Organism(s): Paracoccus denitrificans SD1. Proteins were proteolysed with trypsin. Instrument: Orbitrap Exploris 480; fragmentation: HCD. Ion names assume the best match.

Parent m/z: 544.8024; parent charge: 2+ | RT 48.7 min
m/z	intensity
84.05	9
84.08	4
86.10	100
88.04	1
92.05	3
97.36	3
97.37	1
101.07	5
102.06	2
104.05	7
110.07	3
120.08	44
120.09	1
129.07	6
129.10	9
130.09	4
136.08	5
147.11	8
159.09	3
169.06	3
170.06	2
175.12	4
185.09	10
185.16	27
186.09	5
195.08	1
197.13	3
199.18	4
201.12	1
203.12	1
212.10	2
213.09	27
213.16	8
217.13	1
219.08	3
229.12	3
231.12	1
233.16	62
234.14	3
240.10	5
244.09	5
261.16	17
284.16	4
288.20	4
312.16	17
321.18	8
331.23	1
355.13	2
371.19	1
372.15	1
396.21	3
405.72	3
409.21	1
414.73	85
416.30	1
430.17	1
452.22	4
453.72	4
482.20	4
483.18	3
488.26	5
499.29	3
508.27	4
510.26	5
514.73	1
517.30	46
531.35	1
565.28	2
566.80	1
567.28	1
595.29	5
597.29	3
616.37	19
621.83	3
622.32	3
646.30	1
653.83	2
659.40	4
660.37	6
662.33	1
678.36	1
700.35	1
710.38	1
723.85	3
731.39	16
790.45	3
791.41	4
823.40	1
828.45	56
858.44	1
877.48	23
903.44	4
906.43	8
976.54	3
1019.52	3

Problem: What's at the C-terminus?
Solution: Lysine [K].

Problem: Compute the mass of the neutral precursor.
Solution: The neutral mass is 1087.590 Da, from (m/z − 1.00728) × 2.

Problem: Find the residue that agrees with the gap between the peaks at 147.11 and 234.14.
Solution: With a residue mass of 87.03, serine (S) matches the gap of 87.03.

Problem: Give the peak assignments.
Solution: 147.11 [y1 +K]; 234.14 [y2 +S]; 321.18 [y3 +S]; 517.30 [y5 +PV]; 616.37 [y6 +V]; 731.39 [y7 +D]; 828.45 [y8 +P]; 414.73 [y8++]; 488.26 [y9++ +F]; 261.16 [b2 +IF]; 129.10 [y1-H2O]; 130.09 [y1-NH3]; 499.29 [y5-H2O]; 405.72 [y8-H2O++]; 233.16 [a2]; 185.09 [internal-PD-CO]; 197.13 [internal-VP]; 213.09 [internal-PD]; 284.16 [internal-PVS]; 312.16 [internal-PDV]; 371.19 [internal-PVSS]; 409.21 [internal-PDVP]; 508.27 [internal-PDVPV]; 84.08 [imm K-NH3]; 86.10 [imm L/I]; 88.04 [imm D]; 120.08 [imm F]

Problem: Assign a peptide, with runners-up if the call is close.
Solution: IFPDVPVSSK
Probability: 0.99
Next best: none

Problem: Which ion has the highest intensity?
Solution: Peak at m/z 86.10, assigned imm L/I: the immonium ion of leucine or isoleucine.

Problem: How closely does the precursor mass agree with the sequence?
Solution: Using the theoretical m/z of 544.8030, one obtains an error of -1.0 ppm.

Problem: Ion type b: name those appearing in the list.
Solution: b2.

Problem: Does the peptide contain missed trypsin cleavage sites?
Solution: No.